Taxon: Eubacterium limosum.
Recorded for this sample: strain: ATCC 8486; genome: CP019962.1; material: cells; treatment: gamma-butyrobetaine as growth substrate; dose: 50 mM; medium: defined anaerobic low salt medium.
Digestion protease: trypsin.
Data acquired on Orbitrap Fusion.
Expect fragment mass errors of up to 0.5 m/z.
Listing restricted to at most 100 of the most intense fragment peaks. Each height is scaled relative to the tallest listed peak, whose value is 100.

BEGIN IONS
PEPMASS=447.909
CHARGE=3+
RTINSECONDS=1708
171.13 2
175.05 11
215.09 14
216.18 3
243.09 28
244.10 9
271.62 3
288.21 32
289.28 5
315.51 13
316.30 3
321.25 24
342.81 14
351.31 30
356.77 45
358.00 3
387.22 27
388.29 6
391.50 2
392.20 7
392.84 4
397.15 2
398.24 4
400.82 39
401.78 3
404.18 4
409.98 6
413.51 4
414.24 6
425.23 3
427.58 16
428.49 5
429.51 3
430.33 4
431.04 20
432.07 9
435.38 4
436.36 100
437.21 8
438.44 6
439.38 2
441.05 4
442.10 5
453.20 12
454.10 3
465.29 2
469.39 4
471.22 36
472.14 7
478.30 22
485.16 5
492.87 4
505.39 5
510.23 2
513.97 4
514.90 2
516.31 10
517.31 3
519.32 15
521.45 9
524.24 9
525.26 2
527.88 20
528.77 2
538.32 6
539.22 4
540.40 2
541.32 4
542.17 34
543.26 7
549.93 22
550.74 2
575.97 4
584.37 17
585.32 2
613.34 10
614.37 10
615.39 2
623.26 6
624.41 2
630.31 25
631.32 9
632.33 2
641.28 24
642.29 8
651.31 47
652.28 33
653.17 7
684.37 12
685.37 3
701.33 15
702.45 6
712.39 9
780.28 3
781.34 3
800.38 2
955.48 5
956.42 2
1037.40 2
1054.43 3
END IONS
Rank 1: GGEGGIAVANEVIR
How sure: near certain, 99%
Modified residues: none; Calculated monoisotopic mass: 1340.7048 Da; Backbone bonds with an ion: 11 of 13; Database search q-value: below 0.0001
Identified fragments: 175.05 y1 | 271.62 b7++ | 288.21 y2 | 321.25 b8++ | 351.31 y6++ | 356.77 b9++ | 387.22 y3 | 388.29 y3 isotope | 400.82 y7++ | 436.36 y8++ | 453.20 b6-H2O | 454.10 b6-H2O isotope | 471.22 b6 | 472.14 b6 isotope | 478.30 b11++ | 492.87 y9++ | 516.31 y4 | 517.31 y4 isotope | 521.45 y10++ | 524.24 b7-H2O | 525.26 b7-H2O isotope | 527.88 b12++ | 542.17 b7 | 543.26 b7 isotope | 549.93 y11++ | 584.37 b13++ | 613.34 y5-NH3 | 623.26 b8-H2O | 624.41 b8-H2O isotope | 630.31 y5 | 631.32 y5 isotope | 641.28 b8 | 642.29 b8 isotope | 684.37 y6-NH3 | 685.37 y6-NH3 isotope | 701.33 y6 | 702.45 y6 isotope | 712.39 b9 | 800.38 y7 | 955.48 b11 | 956.42 b11 isotope | 1054.43 b12